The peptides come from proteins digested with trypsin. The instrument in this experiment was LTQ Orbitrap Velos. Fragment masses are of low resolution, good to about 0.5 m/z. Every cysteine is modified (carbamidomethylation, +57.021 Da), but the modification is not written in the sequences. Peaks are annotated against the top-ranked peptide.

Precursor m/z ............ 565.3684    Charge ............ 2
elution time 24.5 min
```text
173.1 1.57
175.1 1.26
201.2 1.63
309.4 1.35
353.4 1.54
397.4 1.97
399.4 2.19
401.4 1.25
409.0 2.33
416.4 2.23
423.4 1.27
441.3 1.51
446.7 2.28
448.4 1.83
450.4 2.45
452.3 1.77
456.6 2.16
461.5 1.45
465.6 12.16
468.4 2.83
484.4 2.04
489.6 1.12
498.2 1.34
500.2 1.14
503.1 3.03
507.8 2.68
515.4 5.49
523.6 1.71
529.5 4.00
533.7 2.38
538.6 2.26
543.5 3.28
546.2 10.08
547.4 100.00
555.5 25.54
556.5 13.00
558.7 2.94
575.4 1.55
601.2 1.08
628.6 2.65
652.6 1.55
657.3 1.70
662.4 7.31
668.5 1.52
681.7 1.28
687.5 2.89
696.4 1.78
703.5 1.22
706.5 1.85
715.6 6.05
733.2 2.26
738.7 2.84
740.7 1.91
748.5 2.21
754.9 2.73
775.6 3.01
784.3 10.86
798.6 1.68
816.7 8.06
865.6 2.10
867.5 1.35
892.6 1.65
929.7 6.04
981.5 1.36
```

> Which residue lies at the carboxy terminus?
R = arginine.

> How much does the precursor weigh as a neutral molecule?
A neutral mass of 1128.722 Da follows from (m/z − 1.00728) × 2.

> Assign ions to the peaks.
y3+ +LKR = 416.4; y4+ +V = 515.4; y5+ +I = 628.6; y6+ +S = 715.6; y7+ +T = 816.7; y7++ = 409.0; y8+ +L = 929.7; y8++ = 465.6; y3-NH3+ = 399.4; b5-H2O+ = 484.4

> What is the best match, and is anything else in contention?
SILTSIVLKR
Probability: 99%
Other possibilities: none

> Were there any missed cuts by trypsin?
Yes; the enzyme missed 1, after K9.

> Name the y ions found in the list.
y3, y4, y5, y6, y7 and y8.

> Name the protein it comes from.
Aspartokinase 1, chloroplastic (AK1, Q9LYU8), residues 389 to 398.